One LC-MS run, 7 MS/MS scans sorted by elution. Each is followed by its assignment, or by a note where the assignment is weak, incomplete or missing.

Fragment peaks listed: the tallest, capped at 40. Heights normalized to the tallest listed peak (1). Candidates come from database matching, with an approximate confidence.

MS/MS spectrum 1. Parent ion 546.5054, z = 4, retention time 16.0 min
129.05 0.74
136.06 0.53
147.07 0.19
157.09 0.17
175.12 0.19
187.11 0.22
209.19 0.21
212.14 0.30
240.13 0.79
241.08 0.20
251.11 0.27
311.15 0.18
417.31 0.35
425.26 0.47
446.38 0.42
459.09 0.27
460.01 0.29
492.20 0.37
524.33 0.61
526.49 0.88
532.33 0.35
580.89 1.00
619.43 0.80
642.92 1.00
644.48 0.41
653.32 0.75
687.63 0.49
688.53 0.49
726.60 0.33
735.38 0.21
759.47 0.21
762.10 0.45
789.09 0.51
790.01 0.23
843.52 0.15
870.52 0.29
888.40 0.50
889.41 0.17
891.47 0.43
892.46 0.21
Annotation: 175.12 y1, 417.31 y4, 209.19 y4^2+, 532.33 y5, 891.47 y8, 446.38 y8^2+, 644.48 y11^2+, 459.09 y12^3+, 492.20 y13^3+, 789.09 y14^2+, 526.49 y14^3+, 870.52 y15^2+, 580.89 y15^3+, 642.92 y17^3+, 157.09 y1-H2O, 240.13 b2-H2O, 311.15 b3-H2O, 136.06 imm. Y, 892.46 y8 M+1
Top candidate: EQADYCVSHMKPYVDGKGR
ID confidence: 0.99
Alternative assignments: none in contention
Modified residues: none
Molecular formula: C93H143N27O30S2
Precursor mass error: -0.5 ppm
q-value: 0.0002
Protein: Spectrin alpha chain, non-erythrocytic 1 (Sptan1, P16546)
Organism: Mus musculus

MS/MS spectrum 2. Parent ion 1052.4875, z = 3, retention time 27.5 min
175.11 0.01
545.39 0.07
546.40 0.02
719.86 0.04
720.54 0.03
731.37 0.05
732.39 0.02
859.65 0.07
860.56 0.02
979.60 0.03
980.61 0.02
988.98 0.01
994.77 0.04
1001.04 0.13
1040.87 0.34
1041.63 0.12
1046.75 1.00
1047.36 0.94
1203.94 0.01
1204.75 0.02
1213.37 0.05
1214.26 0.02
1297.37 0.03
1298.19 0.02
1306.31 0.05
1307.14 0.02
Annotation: 175.11 y1, 545.39 y5, 979.60 y8, 859.65 y16^2+, 1213.37 y22^2+, 731.37 b6, 719.86 b12^2+, 1306.31 b23^2+, 1297.37 b23-H2O^2+, 1046.75 precursor-H2O^3+, 546.40 y5 M+1, 732.39 b6 M+1, 980.61 y8 M+1
Top candidate: RETQTDSVSRYDSSSTSSSDRYDSLLGR
ID confidence: 0.60
Alternative assignments: none in contention

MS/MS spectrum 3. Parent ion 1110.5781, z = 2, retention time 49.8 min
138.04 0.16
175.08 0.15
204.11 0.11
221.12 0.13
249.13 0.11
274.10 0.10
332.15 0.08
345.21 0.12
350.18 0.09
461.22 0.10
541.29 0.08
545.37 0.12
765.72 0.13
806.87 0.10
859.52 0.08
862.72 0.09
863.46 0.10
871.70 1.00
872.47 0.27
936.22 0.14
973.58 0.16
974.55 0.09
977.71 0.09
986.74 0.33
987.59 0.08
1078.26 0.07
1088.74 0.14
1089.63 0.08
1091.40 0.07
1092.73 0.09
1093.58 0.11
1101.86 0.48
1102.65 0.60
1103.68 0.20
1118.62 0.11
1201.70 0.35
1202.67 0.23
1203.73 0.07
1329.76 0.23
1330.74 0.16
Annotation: 175.08 y1, 274.10 y2, 345.21 y3, 545.37 y5, 859.52 y8, 973.58 y9, 1102.65 y10, 1201.70 y11, 1329.76 y12, 765.72 y14^2+, 871.70 y16^2+, 936.22 y17^2+, 986.74 y18^2+, 249.13 b2, 350.18 b3, 1118.62 b10, 862.72 y16-H2O^2+, 977.71 y18-H2O^2+, 332.15 b3-H2O, 461.22 b4-H2O, 221.12 a2, 863.46 a8, 1101.86 precursor-H2O^2+, 974.55 y9 M+1, 1103.68 y10 M+1, 1202.67 y11 M+1, 1330.74 y12 M+1
Top candidate: TFTEPDSLKVENSQVTVAVR
ID confidence: 0.99
Alternative assignments: none in contention
Modified residues: none
Molecular formula: C96H158N26O34
Precursor mass error: -0.8 ppm
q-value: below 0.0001
Protein: Kinesin-like protein KIF14 (Kif14, L0N7N1)
Organism: Mus musculus

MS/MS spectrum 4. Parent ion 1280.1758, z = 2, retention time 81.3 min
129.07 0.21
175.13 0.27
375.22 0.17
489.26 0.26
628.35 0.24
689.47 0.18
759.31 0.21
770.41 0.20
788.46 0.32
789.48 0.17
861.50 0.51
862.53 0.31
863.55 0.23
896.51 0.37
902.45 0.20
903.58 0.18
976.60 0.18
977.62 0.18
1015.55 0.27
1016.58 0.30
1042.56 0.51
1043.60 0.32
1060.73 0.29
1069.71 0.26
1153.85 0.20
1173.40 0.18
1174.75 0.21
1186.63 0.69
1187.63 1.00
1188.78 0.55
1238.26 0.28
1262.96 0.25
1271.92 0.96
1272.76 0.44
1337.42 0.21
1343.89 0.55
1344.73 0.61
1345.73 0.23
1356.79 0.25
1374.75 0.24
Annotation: 175.13 y1, 375.22 y3, 489.26 y4, 861.50 y7, 976.60 y8, 1186.63 y10, 689.47 b7, 788.46 b8, 902.45 b9, 1015.55 b10, 1042.56 y20-H2O^2+, 770.41 b8-H2O, 1356.79 b14-NH3, 789.48 b8 M+1, 862.53 y7 M+1
Top candidate: SKELGSSVNLGTSLPLDSWVNVTR
ID confidence: 0.90
Alternative assignments: none in contention
Modified residues: none
Molecular formula: C111H183N31O38
Precursor mass error: +1.2 ppm
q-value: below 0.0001
Protein: Ubiquitin carboxyl-terminal hydrolase 54 (Usp54, Q8BL06)
Organism: Mus musculus

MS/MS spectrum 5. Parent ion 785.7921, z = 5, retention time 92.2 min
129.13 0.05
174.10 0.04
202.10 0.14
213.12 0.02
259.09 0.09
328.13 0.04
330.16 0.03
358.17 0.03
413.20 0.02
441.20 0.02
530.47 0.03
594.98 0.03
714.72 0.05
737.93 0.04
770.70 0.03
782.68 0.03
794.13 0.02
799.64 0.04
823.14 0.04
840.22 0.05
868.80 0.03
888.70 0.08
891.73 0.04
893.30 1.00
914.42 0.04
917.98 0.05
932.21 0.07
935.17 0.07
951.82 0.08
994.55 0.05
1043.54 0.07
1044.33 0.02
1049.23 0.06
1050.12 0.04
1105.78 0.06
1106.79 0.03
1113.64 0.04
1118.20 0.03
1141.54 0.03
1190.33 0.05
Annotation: 530.47 y9^2+, 594.98 y10^2+, 823.14 y14^2+, 935.17 y16^2+, 1049.23 y18^2+, 1105.78 y19^2+, 951.82 y25^3+, 202.10 b2, 259.09 b3, 358.17 b4, 129.13 y1-H2O, 174.10 a2, 330.16 a4
Top candidate: NSGVPDDIFKLDDLSVLDLSHNQLTECPRELENAK
ID confidence: 0.90
Alternative assignments: none in contention
Modified residues: none
Molecular formula: C168H270N46O60S
Precursor mass error: +0.8 ppm
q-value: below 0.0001
Protein: Protein flightless-1 homolog (Flii, Q9JJ28)
Organism: Mus musculus

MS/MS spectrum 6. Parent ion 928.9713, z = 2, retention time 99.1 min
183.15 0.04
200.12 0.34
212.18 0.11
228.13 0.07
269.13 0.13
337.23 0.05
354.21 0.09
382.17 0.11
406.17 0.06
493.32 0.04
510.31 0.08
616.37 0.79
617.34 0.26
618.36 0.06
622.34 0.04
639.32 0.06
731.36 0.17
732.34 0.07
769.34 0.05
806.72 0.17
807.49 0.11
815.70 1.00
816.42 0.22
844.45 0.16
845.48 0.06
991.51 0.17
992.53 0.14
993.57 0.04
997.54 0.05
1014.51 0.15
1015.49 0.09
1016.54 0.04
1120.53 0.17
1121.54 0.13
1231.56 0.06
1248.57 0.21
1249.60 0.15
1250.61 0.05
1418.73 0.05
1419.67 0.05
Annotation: 406.17 y3, 616.37 y5, 731.36 y6, 844.45 y7, 991.51 y8, 1120.53 y9, 1248.57 y10, 1418.73 y12, 815.70 y14^2+, 228.13 b2, 1231.56 y10-NH3, 200.12 a2, 617.34 y5 M+1, 732.34 y6 M+1, 845.48 y7 M+1, 992.53 y8 M+1, 1121.54 y9 M+1, 1249.60 y10 M+1
Top candidate: NIPNGLQEFLDPLCQR
ID confidence: 0.99
Alternative assignments: none in contention
Modified residues: none
Molecular formula: C81H129N23O25S
Precursor mass error: +1.6 ppm
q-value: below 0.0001
Protein: Afadin (Afdn, Q9QZQ1)
Organism: Mus musculus

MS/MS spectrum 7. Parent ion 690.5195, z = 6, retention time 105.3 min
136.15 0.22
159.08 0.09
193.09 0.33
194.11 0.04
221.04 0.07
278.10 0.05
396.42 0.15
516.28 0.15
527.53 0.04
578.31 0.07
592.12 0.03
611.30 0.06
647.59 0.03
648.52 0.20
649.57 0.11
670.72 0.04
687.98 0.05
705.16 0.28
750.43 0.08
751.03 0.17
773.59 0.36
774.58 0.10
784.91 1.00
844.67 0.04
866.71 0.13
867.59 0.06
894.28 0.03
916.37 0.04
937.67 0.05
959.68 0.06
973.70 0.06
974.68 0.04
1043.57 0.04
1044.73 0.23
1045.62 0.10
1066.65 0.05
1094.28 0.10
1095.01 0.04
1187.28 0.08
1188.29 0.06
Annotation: 527.53 y8^2+, 648.52 y10^2+, 705.16 y11^2+, 773.59 y12^2+, 866.71 y13^2+, 973.70 y15^2+, 1066.65 y17^2+, 221.04 b2, 278.10 b3, 611.30 y5-NH3, 193.09 a2, 396.42 y6^2+ or b8^2+, 136.15 imm. Y, 159.08 imm. W
Top candidate: GYGLVEGDDRRQFEIATVSVDVWHILEFDYSRLPR
ID confidence: 0.90
Alternative assignments: none in contention
Modified residues: none
Molecular formula: C187H281N51O56
Precursor mass error: +0.6 ppm
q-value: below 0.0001
Protein: Supervillin (Svil, Q8K4L3)
Organism: Mus musculus

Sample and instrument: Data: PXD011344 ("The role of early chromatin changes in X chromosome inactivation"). The material is from Mus musculus. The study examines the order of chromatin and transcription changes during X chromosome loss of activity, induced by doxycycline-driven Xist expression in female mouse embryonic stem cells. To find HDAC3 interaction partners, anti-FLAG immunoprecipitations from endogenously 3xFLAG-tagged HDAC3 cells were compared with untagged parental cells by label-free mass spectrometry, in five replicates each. Sample details: strain: TX1072 female embryonic stem cell line or derived clone; material: embryonic stem cell nuclear extract; extract: anti-FLAG immunoprecipitation, on-bead digest. Proteolytic enzyme: trypsin. MS2 spectra: HCD, acquired on Orbitrap Fusion. Fragment tolerance: 0.5 m/z.